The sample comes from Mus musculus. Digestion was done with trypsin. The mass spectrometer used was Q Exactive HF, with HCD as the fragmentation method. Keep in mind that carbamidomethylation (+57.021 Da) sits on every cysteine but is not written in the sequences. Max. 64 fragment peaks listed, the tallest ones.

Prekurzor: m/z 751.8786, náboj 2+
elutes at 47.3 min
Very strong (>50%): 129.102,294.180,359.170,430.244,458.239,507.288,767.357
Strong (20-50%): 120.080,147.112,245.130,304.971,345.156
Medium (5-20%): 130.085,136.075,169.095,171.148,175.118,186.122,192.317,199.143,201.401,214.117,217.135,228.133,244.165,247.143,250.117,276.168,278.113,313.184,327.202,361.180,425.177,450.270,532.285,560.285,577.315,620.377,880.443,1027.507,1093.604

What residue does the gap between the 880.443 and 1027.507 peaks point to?
Measured gap 147.064 versus residue mass 147.068: a match to phenylalanine (F).

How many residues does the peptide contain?
The peptide is 12 residues long.

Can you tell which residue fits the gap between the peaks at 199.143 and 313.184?
That is a gap of 114.041, so it matches asparagine (N) (residue mass 114.043).

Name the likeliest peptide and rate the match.
1. VVNYFIPTHCPR [0.99]

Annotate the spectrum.
120.080 is immonium F, 136.075 is immonium Y, 171.148 is a_2, 175.118 is y_1, 199.143 is b_2, 313.184 is b_3, 425.177 is int(NYF), 458.239 is b_4-18, 767.357 is y_6, 880.443 is y_7, 1027.507 is y_8

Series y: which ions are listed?
y1, y6, y7 and y8.

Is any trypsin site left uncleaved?
Missed sites: 0.

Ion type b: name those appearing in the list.
b2 and b3.